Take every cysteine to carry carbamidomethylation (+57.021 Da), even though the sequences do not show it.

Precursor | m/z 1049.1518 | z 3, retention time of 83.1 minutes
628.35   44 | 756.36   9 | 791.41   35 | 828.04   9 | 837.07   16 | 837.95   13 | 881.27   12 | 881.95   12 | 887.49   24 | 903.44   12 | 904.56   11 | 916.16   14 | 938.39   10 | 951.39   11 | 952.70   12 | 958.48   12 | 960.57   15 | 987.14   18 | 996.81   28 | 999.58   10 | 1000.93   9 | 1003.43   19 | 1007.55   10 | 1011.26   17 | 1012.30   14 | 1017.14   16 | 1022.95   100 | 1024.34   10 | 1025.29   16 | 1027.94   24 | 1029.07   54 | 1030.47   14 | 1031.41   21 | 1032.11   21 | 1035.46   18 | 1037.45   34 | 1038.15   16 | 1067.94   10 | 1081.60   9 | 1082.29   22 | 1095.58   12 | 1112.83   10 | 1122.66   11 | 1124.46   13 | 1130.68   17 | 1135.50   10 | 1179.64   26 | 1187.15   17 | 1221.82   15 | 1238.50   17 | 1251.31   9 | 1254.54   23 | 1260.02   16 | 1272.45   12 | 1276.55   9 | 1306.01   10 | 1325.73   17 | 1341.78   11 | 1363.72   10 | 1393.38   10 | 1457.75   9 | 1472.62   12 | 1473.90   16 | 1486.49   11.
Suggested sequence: CDIDIRKDLYANN(-17.03)VMSGGTTM(+15.99)YPGIADR
How sure: very weak
Could also be: CDIDIRKDLYAN(-17.03)NVM(+15.99)SGGTTMYPGIADR (very weak); CDIDIRKDLYANN(-17.03)VM(+15.99)SGGTTMYPGIADR (very weak)
Observed mass: 3144.434 Da
Labelled peaks, taking the likeliest candidate: 628.35 -> y6 | 791.41 -> y7 | 938.39 -> y8 | 1254.54 -> y12 | 1341.78 -> y13 | 1472.62 -> y14 | 1187.15 -> y22 2+ | 1363.72 -> b11 | 1003.43 -> b18 2+ | 1393.38 -> b25 2+ | 1486.49 -> b27 2+ | 756.36 -> b6-NH3

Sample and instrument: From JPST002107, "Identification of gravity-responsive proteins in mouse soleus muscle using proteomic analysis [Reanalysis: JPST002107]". Species of origin: Mus musculus. Sample details: strain: C57BL/6J; material: soleus muscle; treatment: hypergravity. The sample was digested using trypsin. These spectra were measured on LTQ Orbitrap Elite. Low-resolution MS/MS; allow 0.5 m/z on fragment masses.